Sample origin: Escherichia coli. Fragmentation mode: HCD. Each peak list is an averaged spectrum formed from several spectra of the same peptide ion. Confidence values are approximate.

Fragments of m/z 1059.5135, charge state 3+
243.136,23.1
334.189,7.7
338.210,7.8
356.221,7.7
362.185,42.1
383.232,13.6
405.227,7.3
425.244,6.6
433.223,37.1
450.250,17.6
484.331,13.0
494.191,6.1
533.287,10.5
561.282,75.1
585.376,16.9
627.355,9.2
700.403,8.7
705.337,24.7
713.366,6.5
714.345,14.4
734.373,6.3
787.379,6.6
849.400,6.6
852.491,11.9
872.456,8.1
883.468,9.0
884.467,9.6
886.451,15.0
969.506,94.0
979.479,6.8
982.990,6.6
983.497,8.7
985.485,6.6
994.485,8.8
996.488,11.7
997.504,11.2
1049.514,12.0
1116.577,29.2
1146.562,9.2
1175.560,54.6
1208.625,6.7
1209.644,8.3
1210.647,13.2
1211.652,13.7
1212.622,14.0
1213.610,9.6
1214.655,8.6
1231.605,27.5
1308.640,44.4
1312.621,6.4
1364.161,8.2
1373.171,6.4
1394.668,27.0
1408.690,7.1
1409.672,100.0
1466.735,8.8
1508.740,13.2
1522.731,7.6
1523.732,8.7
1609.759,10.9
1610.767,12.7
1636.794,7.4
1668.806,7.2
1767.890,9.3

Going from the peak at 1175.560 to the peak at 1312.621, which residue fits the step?
The residue matching the gap of 137.061 is histidine (H), residue mass 137.059.

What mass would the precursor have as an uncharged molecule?
Neutral mass: 3175.519 Da; formula: (m/z − 1.00728) × 3.

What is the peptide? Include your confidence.
1. Q[Gln->pyro-Glu]IHAQPEVYYNTLQVPHPSEQMWLER 0.99

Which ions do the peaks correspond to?
y_11+: 1409.672
b_5+: 561.282
y_9+: 1175.560
y_21++: 1308.640
b_3+: 362.185
b_4+: 433.223
y_11++: 705.337
int. LE: 243.136
int. IHAQ: 450.250
b_8+: 886.451
b_12++: 714.345
y_12+: 1508.740
b_9+: 1049.514
a_5+: 533.287
b_15+: 1767.890
b_13-NH3+: 1523.732
y_16++ iso1: 983.497
y_22-NH3++: 1364.161
a_3+: 334.189
b_13-H2O+: 1522.731
y_13+: 1636.794
a_4+: 405.227
b_14+: 1668.806
y_16++: 982.990
b_7+: 787.379
y_10+: 1312.621
y_5+: 734.373

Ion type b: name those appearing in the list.
b3, b4, b5, b7, b8, b9, b12, b14 and b15.

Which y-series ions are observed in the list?
y5, y9, y10, y11, y12, y13, y16 and y21.

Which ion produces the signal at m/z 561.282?
The peak at m/z 561.282 comes from b_5+, that is, the first 5 residues (QIHAQ), charge 1+.